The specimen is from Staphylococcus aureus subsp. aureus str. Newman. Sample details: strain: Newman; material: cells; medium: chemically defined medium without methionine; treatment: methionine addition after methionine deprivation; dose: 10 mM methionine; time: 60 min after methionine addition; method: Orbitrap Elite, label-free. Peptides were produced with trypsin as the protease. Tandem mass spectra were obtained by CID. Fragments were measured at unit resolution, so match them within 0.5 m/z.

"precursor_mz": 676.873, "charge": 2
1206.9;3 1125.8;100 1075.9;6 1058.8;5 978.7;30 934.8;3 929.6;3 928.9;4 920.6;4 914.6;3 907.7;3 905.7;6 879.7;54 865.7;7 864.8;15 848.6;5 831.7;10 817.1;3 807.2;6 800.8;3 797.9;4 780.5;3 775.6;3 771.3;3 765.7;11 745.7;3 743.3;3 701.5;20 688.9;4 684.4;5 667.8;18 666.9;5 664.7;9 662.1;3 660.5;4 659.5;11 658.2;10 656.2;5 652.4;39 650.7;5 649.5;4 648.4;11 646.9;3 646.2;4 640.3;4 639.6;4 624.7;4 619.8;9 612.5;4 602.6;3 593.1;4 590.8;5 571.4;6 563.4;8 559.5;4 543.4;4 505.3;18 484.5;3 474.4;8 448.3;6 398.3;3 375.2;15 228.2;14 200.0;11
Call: [+57.0215]-GIFVNIFGGIMK
Match probability: 0.55
Precursor neutral mass: 1351.731 Da
Assigned peaks: 200.0: a(2) | 228.2: b(2) | 375.2: b(3) | 448.3: y(4) | 474.4: b(4) | 505.3: y(5) | 563.4: y(10)^2+ | 571.4: b(5)-NH3 | 619.8: y(11)^2+ | 652.4: y(6) | 667.8: prec-H2O^2+ | 684.4: b(6)-NH3 | 701.5: b(6) | 765.7: y(7) | 831.7: b(7)-NH3 | 848.6: b(7) | 879.7: y(8) | 905.7: b(8) | 978.7: y(9) | 1058.8: b(10)-NH3 | 1075.9: b(10) | 1125.8: y(10)